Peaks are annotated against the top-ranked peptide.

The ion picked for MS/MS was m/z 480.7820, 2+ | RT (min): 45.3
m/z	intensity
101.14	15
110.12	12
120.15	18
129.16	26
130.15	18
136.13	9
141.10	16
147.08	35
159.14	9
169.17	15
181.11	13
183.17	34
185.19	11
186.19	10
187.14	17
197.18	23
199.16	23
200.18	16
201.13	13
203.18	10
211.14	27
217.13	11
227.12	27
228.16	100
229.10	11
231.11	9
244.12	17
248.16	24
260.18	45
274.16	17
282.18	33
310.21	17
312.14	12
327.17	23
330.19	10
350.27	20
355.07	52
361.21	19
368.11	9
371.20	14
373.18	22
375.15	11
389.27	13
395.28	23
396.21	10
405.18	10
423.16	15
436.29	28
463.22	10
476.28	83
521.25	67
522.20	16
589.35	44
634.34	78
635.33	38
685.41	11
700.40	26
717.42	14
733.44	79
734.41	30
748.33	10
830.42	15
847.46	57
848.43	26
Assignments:
m/z 147.08: y(1)
m/z 248.16: y(2)
m/z 361.21: y(3)
m/z 521.25: y(4)
m/z 634.34: y(5)
m/z 733.44: y(6)
m/z 847.46: y(7)
m/z 228.16: b(2)
m/z 327.17: b(3)
m/z 231.11: y(2)-NH3
m/z 830.42: y(7)-NH3
m/z 211.14: b(2)-NH3
m/z 310.21: b(3)-NH3
m/z 522.20: y(4) isotope
m/z 635.33: y(5) isotope
m/z 734.41: y(6) isotope
m/z 848.43: y(7) isotope
First choice: LNVLC[Carbamidomethyl]LTK (confidence 99%)
PTMs: carbamidomethylation on C5
Elemental formula: C42H77N11O12S
Precursor mass error: +2.1 ppm
Intensity explained: 42%
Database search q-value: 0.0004
Protein: Kelch-like protein 40 (KLHL40, Q2TBA0)
Location: 613-620
Organism: Homo sapiens
Residues the ladder does not order: none

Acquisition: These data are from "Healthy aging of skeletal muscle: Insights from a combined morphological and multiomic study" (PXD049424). The biological source of the sample is Homo sapiens. Conditions of this sample: material: skeletal muscle biopsy; clinical group: healthy (no neuromuscular disorder); extract: whole tissue protein lysate, tryptic digest. Digested with trypsin. Recorded with HCD fragmentation (instrument: Orbitrap Fusion Lumos). Fragment m/z values are accurate only to about 0.5.